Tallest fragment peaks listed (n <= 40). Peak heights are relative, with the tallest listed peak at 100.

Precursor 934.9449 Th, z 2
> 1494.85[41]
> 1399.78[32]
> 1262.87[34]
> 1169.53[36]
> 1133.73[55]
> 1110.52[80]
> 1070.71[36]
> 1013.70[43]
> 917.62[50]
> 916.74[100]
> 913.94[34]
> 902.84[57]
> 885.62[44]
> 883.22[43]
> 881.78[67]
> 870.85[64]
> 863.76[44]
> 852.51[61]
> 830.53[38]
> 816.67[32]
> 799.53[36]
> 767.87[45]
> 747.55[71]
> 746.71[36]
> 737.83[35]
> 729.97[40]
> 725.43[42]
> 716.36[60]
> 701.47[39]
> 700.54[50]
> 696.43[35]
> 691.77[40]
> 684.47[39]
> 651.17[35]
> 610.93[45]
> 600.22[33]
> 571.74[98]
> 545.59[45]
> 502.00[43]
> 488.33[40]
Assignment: IM(+15.99)DPNIVGNEHYDVAR(+10.01)
Confidence in the match: toss-up, 50%
Measured neutral mass: 1867.875 Da
Peak labels:
b6 or b12 2+ 700.54
y13 2+ 747.55
b7 799.53
y8 1013.70
y9 1070.71
y10 1169.53
b12 1399.78

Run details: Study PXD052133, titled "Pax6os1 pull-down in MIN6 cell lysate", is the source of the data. The origin of the sample is Mus musculus. Sample conditions: strain: MIN6; material: cell lysate; treatment: RNA pull-down; bait: Pax6os1 (heavy) mixed with Slc16a1 3' UTR control (light). Digestion protease: trypsin. Data were collected with CID fragmentation on Orbitrap Fusion. Expect fragment mass errors of up to 0.5 m/z.